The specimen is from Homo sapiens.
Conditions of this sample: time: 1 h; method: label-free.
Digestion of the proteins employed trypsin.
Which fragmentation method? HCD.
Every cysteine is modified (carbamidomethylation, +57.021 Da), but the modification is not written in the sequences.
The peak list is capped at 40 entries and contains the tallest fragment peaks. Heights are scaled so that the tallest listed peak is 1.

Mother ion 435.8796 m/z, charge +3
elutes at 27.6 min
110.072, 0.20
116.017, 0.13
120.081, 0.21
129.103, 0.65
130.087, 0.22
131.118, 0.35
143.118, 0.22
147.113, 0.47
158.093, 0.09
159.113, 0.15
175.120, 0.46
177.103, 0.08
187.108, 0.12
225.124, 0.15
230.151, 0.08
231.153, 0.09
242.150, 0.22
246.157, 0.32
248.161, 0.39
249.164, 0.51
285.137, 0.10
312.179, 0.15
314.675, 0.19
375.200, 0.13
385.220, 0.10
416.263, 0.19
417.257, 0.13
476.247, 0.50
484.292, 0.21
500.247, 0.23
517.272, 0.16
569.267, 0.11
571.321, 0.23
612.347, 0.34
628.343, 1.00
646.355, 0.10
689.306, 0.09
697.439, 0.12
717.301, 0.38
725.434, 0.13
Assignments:
y1-NH3	158.093
y1	175.120
y2	246.157
y6-H2O++	314.675
y3	375.200
b3	385.220
y4	476.247
b4	500.247
y5-H2O	571.321
y6-H2O	628.343
y6	646.355
a6	689.306
b6	717.301
Proposed peptide: RLDDCGLTEAR (almost certain, 99%)
Theoretical neutral mass: 1304.6143 Da
Matched intensity: 39%
Bonds covered: 8 of 10
Protein match: Ribonuclease inhibitor (RNH1, P13489)
Observed mass: 1304.617 Da
Termini: one end was not made by the enzyme